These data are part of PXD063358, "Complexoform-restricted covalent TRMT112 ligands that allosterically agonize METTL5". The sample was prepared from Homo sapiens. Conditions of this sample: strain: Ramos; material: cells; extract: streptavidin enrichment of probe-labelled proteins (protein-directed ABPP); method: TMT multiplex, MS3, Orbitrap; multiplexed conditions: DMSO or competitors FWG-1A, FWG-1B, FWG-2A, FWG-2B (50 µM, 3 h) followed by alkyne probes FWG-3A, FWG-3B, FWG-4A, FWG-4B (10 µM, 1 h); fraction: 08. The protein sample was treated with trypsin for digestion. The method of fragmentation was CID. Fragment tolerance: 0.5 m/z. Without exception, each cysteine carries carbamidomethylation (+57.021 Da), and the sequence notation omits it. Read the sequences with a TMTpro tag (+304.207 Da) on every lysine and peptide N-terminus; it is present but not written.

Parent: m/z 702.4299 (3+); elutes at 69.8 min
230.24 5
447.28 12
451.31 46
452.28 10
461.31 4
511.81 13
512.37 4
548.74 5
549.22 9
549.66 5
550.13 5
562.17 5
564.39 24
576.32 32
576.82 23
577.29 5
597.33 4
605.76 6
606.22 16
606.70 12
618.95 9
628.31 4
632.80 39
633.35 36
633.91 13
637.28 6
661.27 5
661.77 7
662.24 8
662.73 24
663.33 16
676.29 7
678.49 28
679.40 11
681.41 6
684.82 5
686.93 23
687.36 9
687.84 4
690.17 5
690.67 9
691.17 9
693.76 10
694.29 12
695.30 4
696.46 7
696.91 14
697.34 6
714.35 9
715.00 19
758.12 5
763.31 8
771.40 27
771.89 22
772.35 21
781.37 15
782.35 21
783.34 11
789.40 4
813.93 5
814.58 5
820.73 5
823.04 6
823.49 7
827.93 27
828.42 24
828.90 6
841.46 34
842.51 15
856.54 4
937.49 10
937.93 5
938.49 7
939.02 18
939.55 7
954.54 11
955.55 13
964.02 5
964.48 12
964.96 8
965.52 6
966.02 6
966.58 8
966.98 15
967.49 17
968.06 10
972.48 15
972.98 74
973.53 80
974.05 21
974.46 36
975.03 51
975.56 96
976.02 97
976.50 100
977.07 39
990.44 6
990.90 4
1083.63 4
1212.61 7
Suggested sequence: GVKEEIYNLK
Estimated confidence: almost certain
Modified residues: only the fixed ones | Calculated monoisotopic mass: 2104.2714 Da | Precursor error: -1.7 ppm | Share of listed intensity explained: 23% | Backbone bonds with an ion: 8 of 9 | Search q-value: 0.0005 | Source protein: Nesprin-2 (SYNE2, Q8WXH0) | Position in protein: 2976-2985 | Species: Homo sapiens | Residues whose order the peaks leave open: G1-V2
Annotation:
y1	451.31
y2	564.39
y3	678.49
y4	841.46
y5	954.54
y6	1083.63
y7	1212.61
y7 2+	606.70
y8 2+	823.04
y8 3+	549.22
b2	461.31
b3 2+	447.28
b4 2+	511.81
b5 2+	576.32
b6 2+	632.80
b7 2+	714.35
b8 2+	771.40
b9 2+	827.93
y1 13C	452.28
y3 13C	679.40
y4 13C	842.51